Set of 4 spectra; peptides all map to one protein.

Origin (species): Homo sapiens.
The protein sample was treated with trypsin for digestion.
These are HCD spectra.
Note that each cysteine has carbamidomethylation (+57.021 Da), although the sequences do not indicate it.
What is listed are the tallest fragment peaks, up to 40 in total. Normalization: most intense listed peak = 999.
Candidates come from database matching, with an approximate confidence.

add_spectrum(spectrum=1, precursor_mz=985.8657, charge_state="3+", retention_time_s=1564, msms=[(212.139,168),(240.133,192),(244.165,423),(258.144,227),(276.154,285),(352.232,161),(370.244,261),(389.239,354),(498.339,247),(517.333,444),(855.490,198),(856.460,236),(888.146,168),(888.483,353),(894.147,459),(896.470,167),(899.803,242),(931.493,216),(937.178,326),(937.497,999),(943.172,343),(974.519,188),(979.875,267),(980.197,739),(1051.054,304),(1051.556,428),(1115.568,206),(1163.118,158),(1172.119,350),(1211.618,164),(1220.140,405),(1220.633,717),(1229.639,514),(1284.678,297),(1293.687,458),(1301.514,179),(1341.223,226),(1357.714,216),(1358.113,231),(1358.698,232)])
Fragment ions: y2 +EK at 276.154, y3 +L at 389.239, y4 +K at 517.333, y8 at 937.497, y18++ at 1051.054, y19++ +E at 1115.568, y20++ +L at 1172.119, y21++ +D at 1229.639, y23++ +QK at 1357.714, y24+++ +L at 943.172, b3 +KLQ at 370.244, b4 +K at 498.339, b7 +DLE at 855.490, b15++ at 896.470, b21++ at 1220.140, y2-H2O at 258.144, y20-H2O++ at 1163.118, y21-H2O++ at 1220.633, y22-H2O++ at 1284.678, b3-H2O at 352.232, b21-NH3++ at 1211.618, precursor-NH3+++ at 980.197, y18++ 13C at 1051.556
Match: KLQKDLEGLSQRHEEKVAAYDKLEK (0.99)

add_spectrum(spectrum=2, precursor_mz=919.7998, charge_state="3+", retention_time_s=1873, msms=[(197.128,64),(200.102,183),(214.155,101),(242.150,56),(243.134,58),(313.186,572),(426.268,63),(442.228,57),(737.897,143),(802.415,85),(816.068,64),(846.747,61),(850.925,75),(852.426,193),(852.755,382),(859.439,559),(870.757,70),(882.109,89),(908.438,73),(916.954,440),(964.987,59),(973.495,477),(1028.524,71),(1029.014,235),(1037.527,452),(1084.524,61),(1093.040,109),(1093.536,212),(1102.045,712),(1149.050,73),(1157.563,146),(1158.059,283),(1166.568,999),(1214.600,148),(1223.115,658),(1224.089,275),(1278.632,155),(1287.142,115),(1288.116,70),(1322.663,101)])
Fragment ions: y12++ at 737.897, y13++ +E at 802.415, y14++ +N at 859.439, y15++ +D at 916.954, y16++ +L at 973.495, y17++ +Q at 1037.527, y18++ +E at 1102.045, y19++ +E at 1166.568, y20++ +L at 1223.115, y21++ +Q at 1287.142, y22++ +A at 1322.663, y22+++ at 882.109, b3 +IAQ at 313.186, b4 +L at 426.268, y14-NH3++ at 850.925, y15-NH3++ at 908.438, y16-NH3++ at 964.987, y17-H2O++ at 1028.524, y17-NH3++ at 1029.014, y18-H2O++ at 1093.040, y18-NH3++ at 1093.536, y19-H2O++ at 1157.563, y19-NH3++ at 1158.059, y20-NH3++ at 1214.600, y21-NH3++ at 1278.632, internal AQ at 200.102, internal QL-CO at 214.155, internal QL at 242.150, internal LE at 243.134, internal AQLE at 442.228
Match: IAQLEEQLDNETKERQAACKQVR (0.99)

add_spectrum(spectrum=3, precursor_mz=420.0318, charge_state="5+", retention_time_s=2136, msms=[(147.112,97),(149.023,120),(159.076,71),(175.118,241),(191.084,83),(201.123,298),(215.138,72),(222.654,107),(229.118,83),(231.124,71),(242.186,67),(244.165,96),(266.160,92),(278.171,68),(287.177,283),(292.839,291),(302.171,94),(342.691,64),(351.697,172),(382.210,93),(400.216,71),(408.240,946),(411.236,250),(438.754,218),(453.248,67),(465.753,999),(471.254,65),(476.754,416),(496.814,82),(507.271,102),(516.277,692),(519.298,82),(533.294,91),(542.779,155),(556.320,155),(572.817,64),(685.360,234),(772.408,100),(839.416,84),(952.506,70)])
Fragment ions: y1 +R at 175.118, y3++ +RL at 222.654, y4++ +E at 287.177, y5++ +E at 351.697, y6++ +L at 408.240, y7++ +D at 465.753, y8++ +T at 516.277, y9++ +I at 572.817, y9+++ at 382.210, b2 +LK at 242.186, b7++ at 411.236, b8 +M at 952.506, b8++ at 476.754, b9++ +I at 533.294, y4-NH3 at 556.320, y4-H2O++ at 278.171, y5-NH3 at 685.360, y5-H2O++ at 342.691, y8-H2O++ at 507.271, internal DL-CO at 201.123, internal IT at 215.138, internal DL at 229.118, internal KH at 266.160
Match: LKNKHEAMITDLEERLR (0.99)

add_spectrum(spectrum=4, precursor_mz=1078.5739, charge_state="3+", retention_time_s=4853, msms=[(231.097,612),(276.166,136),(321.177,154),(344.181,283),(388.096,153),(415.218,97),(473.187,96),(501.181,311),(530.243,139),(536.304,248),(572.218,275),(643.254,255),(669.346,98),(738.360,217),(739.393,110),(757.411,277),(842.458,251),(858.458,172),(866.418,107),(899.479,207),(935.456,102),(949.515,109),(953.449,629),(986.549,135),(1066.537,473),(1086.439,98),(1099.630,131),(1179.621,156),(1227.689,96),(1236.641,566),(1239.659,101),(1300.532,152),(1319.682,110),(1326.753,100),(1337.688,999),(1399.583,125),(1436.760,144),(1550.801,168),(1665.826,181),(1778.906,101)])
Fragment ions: y3 +SSK at 321.177, y5 +SK at 536.304, y7 +SD at 738.360, y8 +Q at 866.418, y9 +S at 953.449, y10 +L at 1066.537, y11 +L at 1179.621, y12 +G at 1236.641, y13 +T at 1337.688, y13++ at 669.346, y14 +V at 1436.760, y15 +N at 1550.801, y16 +D at 1665.826, y17 +L at 1778.906, b2 +TE at 231.097, b3 +L at 344.181, b4 +A at 415.218, b5 +D at 530.243, b7 +KV at 757.411, b8 +T at 858.458, b9 +K at 986.549, b10 +L at 1099.630, b11 +Q at 1227.689, b12 +V at 1326.753, b15++ +ELD at 842.458, b16++ +N at 899.479, y13-H2O at 1319.682, b7-H2O at 739.393, b23-H2O++ at 1239.659
Match: TELADKVTKLQVELDNVTGLLSQSDSKSSK (0.99)

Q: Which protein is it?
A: Myosin-9 (MYH9, P35579).